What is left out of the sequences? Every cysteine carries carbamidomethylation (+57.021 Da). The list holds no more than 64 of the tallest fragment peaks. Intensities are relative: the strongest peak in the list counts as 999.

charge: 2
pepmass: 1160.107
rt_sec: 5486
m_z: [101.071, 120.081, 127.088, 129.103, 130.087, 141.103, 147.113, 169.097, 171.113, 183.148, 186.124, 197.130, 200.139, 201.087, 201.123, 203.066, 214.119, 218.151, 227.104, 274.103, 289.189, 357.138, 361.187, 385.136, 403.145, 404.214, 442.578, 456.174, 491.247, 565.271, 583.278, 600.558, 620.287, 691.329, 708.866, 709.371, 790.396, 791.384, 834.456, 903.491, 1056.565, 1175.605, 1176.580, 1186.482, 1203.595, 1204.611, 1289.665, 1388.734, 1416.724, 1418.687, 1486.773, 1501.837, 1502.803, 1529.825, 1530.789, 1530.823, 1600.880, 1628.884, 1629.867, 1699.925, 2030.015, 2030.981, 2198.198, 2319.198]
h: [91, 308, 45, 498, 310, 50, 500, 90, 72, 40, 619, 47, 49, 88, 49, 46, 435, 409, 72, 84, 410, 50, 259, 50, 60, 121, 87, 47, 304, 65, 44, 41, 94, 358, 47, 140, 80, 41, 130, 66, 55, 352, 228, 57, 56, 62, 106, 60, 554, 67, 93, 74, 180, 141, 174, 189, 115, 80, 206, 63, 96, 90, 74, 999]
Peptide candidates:
- NVFFGIRPEDLQLVAESDAAK (confidence 0.99)
Modifications: none
Calculated monoisotopic mass: 2318.1907 Da
Cleavages seen: 14 of 20
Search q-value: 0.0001
Source protein: ABC transporter domain-containing protein (HMPREF9195_02272, A0AA87NKU6)
Location: 280-300
Observed mass: 2318.199 Da
Residues whose order the peaks leave open: N1-V2, F4-G5, I6-R7, P8-D10, L11-Q12
Matched peaks:
imm(Q)	101.071
imm(F)	120.081
y1-H2O	129.103
y1-NH3	130.087
y1	147.113
int. GI	171.113
a2	186.124
y2-H2O	200.139
int. AE	201.087
y2-NH3	201.123
int. SD	203.066
b2	214.119
y2	218.151
int. PE	227.104
int. SDA	274.103
y3	289.189
b3	361.187
int. AESD	403.145
y4	404.214
y5	491.247
b5	565.271
y6	620.287
y7	691.329
b12 2+	708.866
y8	790.396
b7	834.456
y9	903.491
b10	1175.605
a12	1388.734
b12	1416.724
b13	1529.825
b13 isotope	1530.823
a14	1600.880
b14	1628.884
b15	1699.925
b18	2030.981
p	2319.198

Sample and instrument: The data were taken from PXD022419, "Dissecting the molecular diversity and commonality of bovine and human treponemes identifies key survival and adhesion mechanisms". The sample: organism: Treponema sp. T19; material: cell pellet. The enzyme used for digestion was trypsin. The instrument used was Q Exactive.